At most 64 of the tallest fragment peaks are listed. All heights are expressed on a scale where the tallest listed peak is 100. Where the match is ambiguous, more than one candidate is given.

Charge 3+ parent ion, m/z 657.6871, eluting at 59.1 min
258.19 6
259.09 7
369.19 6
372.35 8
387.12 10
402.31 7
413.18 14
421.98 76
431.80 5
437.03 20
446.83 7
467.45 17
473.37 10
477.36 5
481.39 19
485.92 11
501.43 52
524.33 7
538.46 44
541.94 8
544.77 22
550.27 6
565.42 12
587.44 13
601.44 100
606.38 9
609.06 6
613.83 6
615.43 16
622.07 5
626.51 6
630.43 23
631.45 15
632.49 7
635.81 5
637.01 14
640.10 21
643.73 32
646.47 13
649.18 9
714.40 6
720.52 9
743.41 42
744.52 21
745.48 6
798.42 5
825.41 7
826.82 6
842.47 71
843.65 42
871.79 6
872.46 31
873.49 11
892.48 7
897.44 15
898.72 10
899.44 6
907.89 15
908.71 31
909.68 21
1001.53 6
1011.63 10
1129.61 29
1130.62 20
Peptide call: (tmt)-TWIIEEQPNSAANLR (0.99)
Modified residues: a TMT 6/10/11-plex tag on the N-terminus; Formula: C84[13C]4H140N23[15N]O27; Calculated mass: 1970.0424 Da; Mass error: -1.5 ppm; Share of listed intensity explained: 40%; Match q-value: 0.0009; Protein match: Protein ELYS (Ahctf1, Q8CJF7); Location: 567-581; Species: Mus musculus; Measured neutral mass: 1970.039 Da; Residues whose order the peaks leave open: T1-I3, N9-S10, N13-R15
Fragment annotation:
402.31 → y3
421.98 → y8^2
473.37 → y4
485.92 → y9^2
501.43 → b6^2
550.27 → y10^2
565.42 → b7^2
613.83 → b8^2
630.43 → b3
714.40 → b10^2
743.41 → b4
744.52 → b4 isotope
825.41 → y8-NH3
842.47 → y8 or b13^2
872.46 → b5
873.49 → b5 isotope
1001.53 → b6
1129.61 → b7
1130.62 → b7 isotope

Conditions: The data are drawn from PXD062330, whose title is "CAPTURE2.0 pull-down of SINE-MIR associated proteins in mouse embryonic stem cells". Origin (species): Mus musculus. The sample: strain: embryonic stem cells; material: cells; extract: CAPTURE2.0 biotin pull-down (biotinylated dCas9 with MIR-targeting sgRNAs). The digesting enzyme was trypsin. Run on Orbitrap Eclipse, fragmented with CID. Fragment masses are of low resolution, good to about 0.5 m/z.